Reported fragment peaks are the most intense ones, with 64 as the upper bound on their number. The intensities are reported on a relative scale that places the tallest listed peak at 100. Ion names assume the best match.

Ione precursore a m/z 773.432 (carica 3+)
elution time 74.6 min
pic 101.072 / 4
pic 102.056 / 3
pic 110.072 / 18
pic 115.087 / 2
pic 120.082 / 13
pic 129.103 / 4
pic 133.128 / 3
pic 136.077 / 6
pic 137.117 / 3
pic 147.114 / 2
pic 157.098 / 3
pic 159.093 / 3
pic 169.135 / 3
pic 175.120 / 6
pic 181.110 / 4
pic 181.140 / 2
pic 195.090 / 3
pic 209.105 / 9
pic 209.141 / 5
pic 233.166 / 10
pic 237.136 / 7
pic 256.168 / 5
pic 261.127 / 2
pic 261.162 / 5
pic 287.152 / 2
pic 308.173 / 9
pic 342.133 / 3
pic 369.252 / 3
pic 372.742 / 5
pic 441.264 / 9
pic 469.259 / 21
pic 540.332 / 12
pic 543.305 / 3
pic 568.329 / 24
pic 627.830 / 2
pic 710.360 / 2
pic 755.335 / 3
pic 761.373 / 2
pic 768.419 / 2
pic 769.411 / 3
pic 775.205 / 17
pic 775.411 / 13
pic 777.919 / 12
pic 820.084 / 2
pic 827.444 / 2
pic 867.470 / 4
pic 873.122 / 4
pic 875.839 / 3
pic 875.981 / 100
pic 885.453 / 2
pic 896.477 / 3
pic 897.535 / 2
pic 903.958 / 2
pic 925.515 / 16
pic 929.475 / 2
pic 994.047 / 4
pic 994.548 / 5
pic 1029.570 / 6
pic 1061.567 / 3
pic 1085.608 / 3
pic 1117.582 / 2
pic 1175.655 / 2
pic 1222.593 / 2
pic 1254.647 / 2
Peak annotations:
y1 175.120
y13^2 777.919
y15^2 875.981
y16^2 925.515
y17^2 994.047
y18^2 1029.570
b2 261.162
b4 469.259
b5 568.329
y13-NH3^2 769.411
y15-NH3^2 867.470
a2 233.166
a4 441.264
a5 540.332
AH-CO internal 181.110
AH internal 209.105
HV-CO internal 209.141
HV internal 237.136
AHV internal 308.173
imm. Q 101.072
imm. E 102.056
imm. H 110.072
imm. F 120.082
y17^2+i 994.548
Putative peptide: FIAHVPVPSQQEIEEALVRR
Est. probability: 90%
Other possibilities: none
Molecular formula: C104H168N30O30 | Species: Homo sapiens | Observed mass: 2317.274 Da | Stretches of unproven order: F1-I2, P6-V7, P8-R19

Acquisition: The sample was prepared from Homo sapiens. Proteins were digested with trypsin. Fragmentation by HCD.